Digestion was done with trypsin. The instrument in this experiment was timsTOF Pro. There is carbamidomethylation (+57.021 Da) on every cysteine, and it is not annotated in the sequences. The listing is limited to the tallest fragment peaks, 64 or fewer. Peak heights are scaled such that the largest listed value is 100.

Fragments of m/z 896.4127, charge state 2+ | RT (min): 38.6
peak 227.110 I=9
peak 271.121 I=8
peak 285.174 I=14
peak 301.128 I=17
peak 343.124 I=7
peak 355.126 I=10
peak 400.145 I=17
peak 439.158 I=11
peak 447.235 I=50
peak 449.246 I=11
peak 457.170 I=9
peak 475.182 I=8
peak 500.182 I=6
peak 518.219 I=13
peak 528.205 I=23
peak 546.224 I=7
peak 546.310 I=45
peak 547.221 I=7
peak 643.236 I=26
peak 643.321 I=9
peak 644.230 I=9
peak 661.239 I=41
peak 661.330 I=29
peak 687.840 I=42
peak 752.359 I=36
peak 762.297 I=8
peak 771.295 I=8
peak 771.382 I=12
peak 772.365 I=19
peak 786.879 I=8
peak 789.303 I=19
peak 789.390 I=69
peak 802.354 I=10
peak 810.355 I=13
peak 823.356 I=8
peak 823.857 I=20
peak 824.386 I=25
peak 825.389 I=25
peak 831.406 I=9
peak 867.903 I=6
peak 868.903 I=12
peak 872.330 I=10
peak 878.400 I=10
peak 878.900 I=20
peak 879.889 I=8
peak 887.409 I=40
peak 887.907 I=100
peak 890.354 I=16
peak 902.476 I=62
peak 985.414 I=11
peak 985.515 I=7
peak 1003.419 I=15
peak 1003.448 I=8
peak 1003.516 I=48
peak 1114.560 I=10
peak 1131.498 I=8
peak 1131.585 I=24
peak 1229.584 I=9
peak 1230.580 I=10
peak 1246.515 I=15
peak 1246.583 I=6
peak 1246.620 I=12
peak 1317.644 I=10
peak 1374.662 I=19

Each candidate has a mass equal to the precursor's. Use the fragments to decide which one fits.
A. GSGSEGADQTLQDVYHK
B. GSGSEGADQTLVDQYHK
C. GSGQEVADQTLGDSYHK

Answer: A
b and y ions that find a matching peak: 23 for A, 19 for B and 4 for C.

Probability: 99%
Fragment annotation:
  447.235 y3
  546.310 y4
  661.330 y5
  789.390 y6
  902.476 y7
  1003.516 y8
  1131.585 y9
  1246.620 y10
  1317.644 y11
  1374.662 y12
  687.840 y12(2+)
  752.359 y13(2+)
  824.386 y15(2+)
  867.903 y16(2+)
  475.182 b6
  546.224 b7
  661.239 b8
  789.303 b9
  890.354 b10
  1003.419 b11
  1131.498 b12
  1246.515 b13
  823.356 b16(2+)
  643.321 y5-H2O
  771.382 y6-H2O
  772.365 y6-NH3
  985.515 y8-H2O
  1114.560 y9-NH3
  1229.584 y10-NH3
  786.879 y14-H2O(2+)
  400.145 b5-H2O
  457.170 b6-H2O
  528.205 b7-H2O
  643.236 b8-H2O
  771.295 b9-H2O
  872.330 b10-H2O
  985.414 b11-H2O
  518.219 a7
  887.409 precursor-H2O(2+)
  887.907 precursor-NH3(2+)
  1230.580 y10-NH3+i